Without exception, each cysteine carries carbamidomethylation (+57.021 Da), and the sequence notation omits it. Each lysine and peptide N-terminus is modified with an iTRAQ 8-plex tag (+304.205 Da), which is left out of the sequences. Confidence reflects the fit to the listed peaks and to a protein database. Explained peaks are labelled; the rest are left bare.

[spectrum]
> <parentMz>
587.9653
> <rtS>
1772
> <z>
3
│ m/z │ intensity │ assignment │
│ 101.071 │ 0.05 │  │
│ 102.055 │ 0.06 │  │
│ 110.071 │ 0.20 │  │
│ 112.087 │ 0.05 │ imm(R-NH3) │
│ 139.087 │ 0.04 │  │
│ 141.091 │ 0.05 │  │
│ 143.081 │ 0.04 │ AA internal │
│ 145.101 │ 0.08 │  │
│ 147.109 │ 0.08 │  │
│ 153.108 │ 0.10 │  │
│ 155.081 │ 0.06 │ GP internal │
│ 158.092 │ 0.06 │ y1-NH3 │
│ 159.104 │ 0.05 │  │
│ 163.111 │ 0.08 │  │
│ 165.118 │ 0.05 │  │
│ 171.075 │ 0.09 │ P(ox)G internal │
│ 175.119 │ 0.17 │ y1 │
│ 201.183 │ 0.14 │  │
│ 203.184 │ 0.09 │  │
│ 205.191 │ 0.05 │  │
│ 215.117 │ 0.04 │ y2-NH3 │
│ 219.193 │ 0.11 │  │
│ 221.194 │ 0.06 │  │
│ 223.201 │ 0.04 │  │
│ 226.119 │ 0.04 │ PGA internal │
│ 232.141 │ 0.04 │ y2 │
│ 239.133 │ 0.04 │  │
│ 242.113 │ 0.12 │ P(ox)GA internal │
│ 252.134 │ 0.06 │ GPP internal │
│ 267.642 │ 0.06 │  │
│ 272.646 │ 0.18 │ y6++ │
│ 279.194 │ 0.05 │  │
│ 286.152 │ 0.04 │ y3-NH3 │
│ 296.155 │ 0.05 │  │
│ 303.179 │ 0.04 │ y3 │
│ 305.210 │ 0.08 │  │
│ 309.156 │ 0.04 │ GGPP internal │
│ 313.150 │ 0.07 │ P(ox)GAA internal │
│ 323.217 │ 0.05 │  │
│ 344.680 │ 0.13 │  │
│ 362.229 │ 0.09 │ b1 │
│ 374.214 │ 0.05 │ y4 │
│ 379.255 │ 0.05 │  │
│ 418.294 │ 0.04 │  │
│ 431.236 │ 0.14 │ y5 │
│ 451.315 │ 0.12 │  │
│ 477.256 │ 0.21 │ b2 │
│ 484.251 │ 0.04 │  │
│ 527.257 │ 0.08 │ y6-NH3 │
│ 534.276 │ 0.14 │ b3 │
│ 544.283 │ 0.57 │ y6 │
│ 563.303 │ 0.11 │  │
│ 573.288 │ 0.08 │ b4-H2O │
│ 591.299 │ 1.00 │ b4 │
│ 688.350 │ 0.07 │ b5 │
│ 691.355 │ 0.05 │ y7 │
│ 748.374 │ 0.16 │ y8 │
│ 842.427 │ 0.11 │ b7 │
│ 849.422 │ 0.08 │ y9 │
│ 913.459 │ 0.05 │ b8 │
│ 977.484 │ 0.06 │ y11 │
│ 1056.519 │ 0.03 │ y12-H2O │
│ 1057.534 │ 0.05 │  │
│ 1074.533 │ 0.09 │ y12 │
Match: GDGGPPGATGFP(ox)GAAGR
Confidence: strong, 90%
Modified residues: oxidation on P12
Chemical formula: C68[13C]7H116N23[15N]O25
Calculated mass: 1760.8749 Da
Error: -0.5 ppm
Share of listed intensity explained: 66%
Taxon: Capra hircus

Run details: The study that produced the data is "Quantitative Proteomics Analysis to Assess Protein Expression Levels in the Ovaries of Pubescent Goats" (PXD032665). Species sampled: Capra hircus. Conditions of this sample: strain: Anhui white goat; material: ovary; itraq mix: prepubertal and pubertal ovaries. The protease here was trypsin. The peptides were measured on Q Exactive HF.